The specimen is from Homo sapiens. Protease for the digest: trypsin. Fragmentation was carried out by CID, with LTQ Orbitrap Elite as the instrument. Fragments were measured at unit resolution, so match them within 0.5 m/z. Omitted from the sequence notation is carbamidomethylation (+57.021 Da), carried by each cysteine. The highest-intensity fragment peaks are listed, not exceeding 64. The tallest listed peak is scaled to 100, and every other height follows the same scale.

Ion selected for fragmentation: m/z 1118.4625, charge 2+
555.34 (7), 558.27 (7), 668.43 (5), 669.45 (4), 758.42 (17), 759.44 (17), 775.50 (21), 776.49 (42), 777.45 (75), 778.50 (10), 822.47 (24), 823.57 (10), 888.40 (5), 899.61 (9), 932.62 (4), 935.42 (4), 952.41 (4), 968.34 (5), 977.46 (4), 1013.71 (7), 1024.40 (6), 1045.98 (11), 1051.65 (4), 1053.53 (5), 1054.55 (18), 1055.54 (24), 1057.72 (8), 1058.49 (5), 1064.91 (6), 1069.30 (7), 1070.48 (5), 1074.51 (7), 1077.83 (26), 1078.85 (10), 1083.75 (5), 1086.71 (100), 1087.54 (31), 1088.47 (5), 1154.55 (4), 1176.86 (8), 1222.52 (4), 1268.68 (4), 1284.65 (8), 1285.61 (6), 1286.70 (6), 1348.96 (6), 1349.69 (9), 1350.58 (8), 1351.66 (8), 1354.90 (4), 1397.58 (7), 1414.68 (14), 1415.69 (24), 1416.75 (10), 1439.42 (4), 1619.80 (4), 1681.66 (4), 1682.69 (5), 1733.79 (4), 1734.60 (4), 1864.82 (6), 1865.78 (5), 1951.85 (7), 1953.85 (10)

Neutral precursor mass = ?
2234.910 Da; that is (m/z − 1.00728) times 2.

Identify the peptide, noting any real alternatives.
M[Oxidation]HSMNGFMYGNQPGLTM[Oxidation]CK
Assignment confidence: high
Runners-up: nothing close

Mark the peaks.
- y4, 555.34
- y5, 668.43
- y7, 822.47
- y7 13C, 823.57
- y8-H2O, 932.62
- b8-NH3, 935.42
- b8, 952.41
- b10-H2O, 1154.55
- b11-H2O, 1268.68
- y11, 1284.65
- y11 13C, 1285.61
- b11, 1286.70
- b12, 1414.68
- y12, 1415.69
- y12 13C, 1416.75
- y14, 1619.80
- b15, 1681.66
- b15 13C, 1682.69
- y15, 1733.79
- y15 13C, 1734.60
- y16, 1864.82
- y16 13C, 1865.78
- y17, 1951.85

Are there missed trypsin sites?
Count: 0.